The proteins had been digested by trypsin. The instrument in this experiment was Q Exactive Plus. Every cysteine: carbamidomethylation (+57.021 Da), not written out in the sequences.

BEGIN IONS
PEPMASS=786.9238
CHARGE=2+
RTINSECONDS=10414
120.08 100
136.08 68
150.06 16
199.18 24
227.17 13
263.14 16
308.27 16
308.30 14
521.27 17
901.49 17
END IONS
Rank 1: IITTDFPLYFVIM
Estimated confidence: fairly confident
Next best: -
Modifications: none
Neutral mass: 1571.833 Da
Residues whose order the peaks leave open: T3-L8, Y9-V11
Ion assignments: 120.08 -> imm F | 136.08 -> imm Y | 150.06 -> y(1) | 199.18 -> a(2) | 227.17 -> b(2) | 263.14 -> y(2) | 521.27 -> internal-FPLY | 901.49 -> b(8)